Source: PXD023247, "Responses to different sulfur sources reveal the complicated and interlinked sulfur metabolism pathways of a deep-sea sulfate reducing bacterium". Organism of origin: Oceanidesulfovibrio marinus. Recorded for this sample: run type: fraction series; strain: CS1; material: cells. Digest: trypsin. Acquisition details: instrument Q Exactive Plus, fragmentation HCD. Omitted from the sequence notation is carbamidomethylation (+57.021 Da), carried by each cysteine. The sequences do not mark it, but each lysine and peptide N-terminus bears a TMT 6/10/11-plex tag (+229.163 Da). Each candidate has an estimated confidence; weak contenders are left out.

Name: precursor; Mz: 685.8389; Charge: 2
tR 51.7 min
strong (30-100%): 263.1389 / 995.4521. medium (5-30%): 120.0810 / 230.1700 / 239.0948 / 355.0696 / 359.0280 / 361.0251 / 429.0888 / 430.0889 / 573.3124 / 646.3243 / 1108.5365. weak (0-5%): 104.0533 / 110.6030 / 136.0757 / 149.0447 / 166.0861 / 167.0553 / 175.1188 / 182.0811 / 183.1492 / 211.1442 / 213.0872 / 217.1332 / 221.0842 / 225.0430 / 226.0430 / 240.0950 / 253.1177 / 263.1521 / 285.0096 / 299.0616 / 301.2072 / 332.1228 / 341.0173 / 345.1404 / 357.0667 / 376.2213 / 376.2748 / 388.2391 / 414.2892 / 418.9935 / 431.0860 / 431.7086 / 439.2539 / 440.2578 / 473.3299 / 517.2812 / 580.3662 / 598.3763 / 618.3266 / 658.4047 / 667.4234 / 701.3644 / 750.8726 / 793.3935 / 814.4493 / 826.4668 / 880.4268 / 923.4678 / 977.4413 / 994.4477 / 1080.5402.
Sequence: ASEEFSDLPF
Estimated probability: 99%
Modifications: only the fixed ones
Molecular formula: C60[13C]4H92N11[15N]O21
Theoretical neutral mass: 1369.6605 Da
Precursor mass error: +2.0 ppm
Bonds covered: 9 of 9
Organism: Oceanidesulfovibrio marinus
Neutral mass: 1369.663 Da
Order not fixed by the main ion series: none
Labelled peaks: Imm-F 120.0810 | y(1) 166.0861 | internal LP-28 183.1492 | internal LP 211.1442 | intact tag 230.1700 | y(2) 263.1389 | b(1) 301.2072 | y(3) 376.2213 | b(2) 388.2391 | b(3) 517.2812 | a(4) 618.3266 | b(4) 646.3243 | b(5) 793.3935 | b(6) 880.4268 | b(7)-18 977.4413 | b(7) 995.4521 | a(8) 1080.5402 | b(8) 1108.5365